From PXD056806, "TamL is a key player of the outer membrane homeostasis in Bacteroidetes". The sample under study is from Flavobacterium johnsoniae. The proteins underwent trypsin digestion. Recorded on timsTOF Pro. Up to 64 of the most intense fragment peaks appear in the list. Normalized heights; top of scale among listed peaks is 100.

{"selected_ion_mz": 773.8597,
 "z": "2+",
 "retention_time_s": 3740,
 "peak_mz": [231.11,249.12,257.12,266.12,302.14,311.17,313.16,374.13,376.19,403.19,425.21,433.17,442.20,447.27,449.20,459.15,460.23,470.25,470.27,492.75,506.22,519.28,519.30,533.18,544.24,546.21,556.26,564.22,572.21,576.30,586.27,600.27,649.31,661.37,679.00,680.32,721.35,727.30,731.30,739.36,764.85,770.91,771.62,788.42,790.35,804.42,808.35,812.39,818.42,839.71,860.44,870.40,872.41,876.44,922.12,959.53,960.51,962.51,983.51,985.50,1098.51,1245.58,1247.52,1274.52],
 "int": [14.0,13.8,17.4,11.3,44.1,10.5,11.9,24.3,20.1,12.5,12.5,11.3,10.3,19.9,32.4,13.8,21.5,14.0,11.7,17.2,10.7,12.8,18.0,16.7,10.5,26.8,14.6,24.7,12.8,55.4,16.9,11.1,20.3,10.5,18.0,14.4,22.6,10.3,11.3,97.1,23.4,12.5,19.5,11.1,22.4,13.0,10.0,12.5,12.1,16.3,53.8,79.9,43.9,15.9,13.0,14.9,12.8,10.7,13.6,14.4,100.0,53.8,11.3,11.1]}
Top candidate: TAEFDIMYGEGVSK (confidence 99%)
Precursor mass error: +1.8 ppm; Matched intensity: 45%; Backbone bonds with an ion: 7 of 13; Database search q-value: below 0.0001; Protein match: Protein RecA (recA, A0A1J7CBC5); Organism: Flavobacterium johnsoniae; Order taken from the database: T1-E3, E10-K14
Annotated peaks: 302.14 = b3, 376.19 = FDI internal, 449.20 = b4, 519.28 = y5, 546.21 = b5-H2O, 564.22 = b5, 576.30 = y6, 721.35 = y7-H2O, 739.36 = y7, 764.85 = prec-H2O^2, 790.35 = b7-H2O, 808.35 = b7, 870.40 = y8, 1098.51 = y10, 1245.58 = y11